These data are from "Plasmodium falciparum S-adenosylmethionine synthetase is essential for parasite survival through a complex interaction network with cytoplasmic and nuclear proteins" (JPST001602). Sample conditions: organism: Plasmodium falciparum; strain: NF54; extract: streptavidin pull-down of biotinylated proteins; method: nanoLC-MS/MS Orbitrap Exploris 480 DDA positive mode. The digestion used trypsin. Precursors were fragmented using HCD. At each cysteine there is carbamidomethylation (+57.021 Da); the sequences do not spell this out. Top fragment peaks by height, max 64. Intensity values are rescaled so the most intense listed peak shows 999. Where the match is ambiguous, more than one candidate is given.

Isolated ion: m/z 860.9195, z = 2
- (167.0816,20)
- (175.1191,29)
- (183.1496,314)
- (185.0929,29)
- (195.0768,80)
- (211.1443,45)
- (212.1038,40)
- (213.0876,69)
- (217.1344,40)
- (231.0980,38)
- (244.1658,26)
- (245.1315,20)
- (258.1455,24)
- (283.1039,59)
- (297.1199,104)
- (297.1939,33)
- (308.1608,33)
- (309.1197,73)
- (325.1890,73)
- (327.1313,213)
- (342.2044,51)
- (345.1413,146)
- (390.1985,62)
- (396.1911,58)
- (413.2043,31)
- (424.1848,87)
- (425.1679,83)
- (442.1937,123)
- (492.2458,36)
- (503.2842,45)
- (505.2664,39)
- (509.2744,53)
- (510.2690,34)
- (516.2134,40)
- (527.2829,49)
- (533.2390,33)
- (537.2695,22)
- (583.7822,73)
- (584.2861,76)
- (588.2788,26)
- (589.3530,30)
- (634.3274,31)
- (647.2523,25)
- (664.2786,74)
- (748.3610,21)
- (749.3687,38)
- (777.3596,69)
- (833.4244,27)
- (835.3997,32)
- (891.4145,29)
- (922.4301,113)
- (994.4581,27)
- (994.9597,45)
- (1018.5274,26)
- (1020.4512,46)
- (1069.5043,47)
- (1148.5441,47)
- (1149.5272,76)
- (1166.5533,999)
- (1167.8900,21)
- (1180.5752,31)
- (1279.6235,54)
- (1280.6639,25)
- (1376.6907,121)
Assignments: 390.1985 = y3 | 503.2842 = y4 | 634.3274 = y5 | 748.3610 = y6 | 835.3997 = y7 | 922.4301 = y8 | 1069.5043 = y9 | 1166.5533 = y10 | 583.7822 = y10 2+ | 1376.6907 = y12 | 231.0980 = b2 | 345.1413 = b3 | 442.1937 = b4 | 258.1455 = y2-H2O | 1148.5441 = y10-H2O | 1149.5272 = y10-NH3 | 213.0876 = b2-H2O | 327.1313 = b3-H2O | 424.1848 = b4-H2O | 425.1679 = b4-NH3 | 537.2695 = b5-H2O | 183.1496 = PI-CO internal | 211.1443 = PI internal | 212.1038 = NP internal | 245.1315 = MI internal | 325.1890 = NPI internal | 533.2390 = PFSSN internal | 664.2786 = PFSSNM internal | 584.2861 = y10 2+ M+1
Sequence: ETNPIPFSSNMINEK
Estimated confidence: 99%
Not ruled out: none found
Formula: C74H117N19O26S | Monoisotopic mass: 1719.8138 Da | Precursor mass error: +6.2 ppm | Share of listed intensity explained: 69% | Cleavages seen: 11 of 14 | Precursor neutral mass: 1719.824 Da